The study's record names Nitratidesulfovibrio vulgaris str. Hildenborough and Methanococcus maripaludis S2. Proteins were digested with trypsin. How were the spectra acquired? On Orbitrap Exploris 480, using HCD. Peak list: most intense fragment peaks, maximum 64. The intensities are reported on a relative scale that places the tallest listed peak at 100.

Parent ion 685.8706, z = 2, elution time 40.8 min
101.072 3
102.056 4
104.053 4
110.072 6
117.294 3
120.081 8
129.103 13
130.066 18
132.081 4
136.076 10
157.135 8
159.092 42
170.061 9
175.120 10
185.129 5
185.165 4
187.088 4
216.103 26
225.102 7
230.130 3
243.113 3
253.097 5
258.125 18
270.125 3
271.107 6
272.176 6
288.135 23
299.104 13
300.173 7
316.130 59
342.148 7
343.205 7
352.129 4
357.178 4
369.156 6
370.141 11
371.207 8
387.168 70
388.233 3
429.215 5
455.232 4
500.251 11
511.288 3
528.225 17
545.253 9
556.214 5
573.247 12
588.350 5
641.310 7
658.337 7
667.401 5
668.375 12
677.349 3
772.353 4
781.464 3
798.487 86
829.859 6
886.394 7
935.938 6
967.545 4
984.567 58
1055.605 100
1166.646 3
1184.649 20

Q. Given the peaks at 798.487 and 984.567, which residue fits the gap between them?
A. Observed 186.080, residue mass 186.079, matched to tryptophan (W).

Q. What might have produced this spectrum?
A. WEAWLPSLNVR - 99%

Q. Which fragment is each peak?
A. y1+ 175.12; y3+ 388.23; y5+ 588.35; y6++ 343.21; y7+ 798.49; y8+ 984.57; y9+ 1055.61; y10+ 1184.65; b2+ 316.13; b3+ 387.17; b4+ 573.25; y3-NH3+ 371.21; y6-NH3+ 668.38; y7-NH3+ 781.46; y8-NH3+ 967.55; y10-H2O+ 1166.65; b3-H2O+ 369.16; a2+ 288.14; a4+ 545.25; prec-NH3++ 677.35; internal-AW-CO 230.13; internal-AW 258.13; internal-WL-CO 272.18; internal-WL 300.17; internal-EAWL 500.25; internal-PSLNV 511.29; immonium E 102.06; immonium W 159.09

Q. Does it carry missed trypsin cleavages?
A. None present.